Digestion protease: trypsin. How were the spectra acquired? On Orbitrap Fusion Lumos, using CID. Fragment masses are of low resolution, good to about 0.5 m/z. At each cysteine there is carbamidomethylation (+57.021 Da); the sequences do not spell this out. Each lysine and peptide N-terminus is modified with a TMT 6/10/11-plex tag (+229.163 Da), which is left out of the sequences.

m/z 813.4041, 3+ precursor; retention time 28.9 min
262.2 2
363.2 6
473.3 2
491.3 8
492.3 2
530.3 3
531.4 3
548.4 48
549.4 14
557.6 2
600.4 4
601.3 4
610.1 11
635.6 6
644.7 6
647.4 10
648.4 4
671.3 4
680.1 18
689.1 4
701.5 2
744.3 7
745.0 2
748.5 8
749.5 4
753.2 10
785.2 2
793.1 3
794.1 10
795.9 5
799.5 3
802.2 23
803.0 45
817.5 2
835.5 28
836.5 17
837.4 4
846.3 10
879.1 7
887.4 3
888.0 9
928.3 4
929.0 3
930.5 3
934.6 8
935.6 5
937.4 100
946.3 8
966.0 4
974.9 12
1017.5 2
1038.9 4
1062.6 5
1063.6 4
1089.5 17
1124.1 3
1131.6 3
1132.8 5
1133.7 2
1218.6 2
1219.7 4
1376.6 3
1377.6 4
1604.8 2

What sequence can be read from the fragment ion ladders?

At charge 3+, a precursor m/z of 813.4041 gives a neutral mass of 2437.190 Da.

Start at 19.018 (water plus a proton) and follow the y series from the C-terminus:
y2 262.2: +243.2 = a gap, perhaps D + Q, or E + N, or G + W, or R + S
y3 363.2: +101.0 = T
y4 491.3: +128.1 = Q
y5 548.4: +57.1 = G
y6 647.4: +99.0 = V
y7 748.5: +101.1 = T
y8 835.5: +87.0 = S
y9 934.6: +99.1 = V
y10 1062.6: +128.0 = Q
y11 1133.7: +71.1 = A
Remaining mass between the last y ion and MH+: 1304.5 = a stretch of undetermined residues

For the b series, read from the N-terminus and start from a proton (1.007):
b? 600.4: +599.4 = a stretch of undetermined residues
b? 701.5: +101.1 = T
b? 930.5: +229.0 = a gap, perhaps D + N, or Q + T
b? 1017.5: +87.0 = S
b? 1131.6: +114.1 = N
b? 1218.6: +87.0 = S
b? 1376.6: +158.0 = a gap, perhaps A + S, or G + T

Between the cleavages of b 1218.6 and y 1133.7, by the precursor mass: 86.9 = S

That gives <gap 599.4>T<gap 229.0>SNSSAQVSTVGQT<gap 243.2>; these steps do not settle the rest.

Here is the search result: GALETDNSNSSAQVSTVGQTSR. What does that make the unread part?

Gap 599.4 -> [+229.1629]-GALE (599.348)
Gap 229.0 -> DN (229.070)
Gap 243.2 -> SR (243.133)
The whole peptide comes to 2437.188 Da, against 2437.190 measured.

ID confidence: 0.99
Explained peaks:
* 937.4 = b17-H2O++
* 548.4 = y5
* 835.5 = y8
* 680.1 = b12-H2O++
* 836.5 = y8 isotope
* 1089.5 = b20++
* 549.4 = y5 isotope
* 974.9 = b18++
* 610.1 = b10++
* 846.3 = b15++
* 753.2 = b13++
* 647.4 = y6
* 748.5 = y7
* 491.3 = y4
* 934.6 = y9
* 363.2 = y3
* 935.6 = y9 isotope
* 1132.8 = b21++
* 1062.6 = y10
* 749.5 = y7 isotope
* 600.4 = b4
* 689.1 = b12++
* 1063.6 = y10 isotope
* 648.4 = y6 isotope
* 530.3 = y5-H2O
* 1131.6 = b9
* 1376.6 = b12
* 930.5 = b7
* 1017.5 = b8
* 473.3 = y4-H2O
* 1218.6 = b10
* 492.3 = y4 isotope
* 1133.7 = y11
* 701.5 = b5
* 262.2 = y2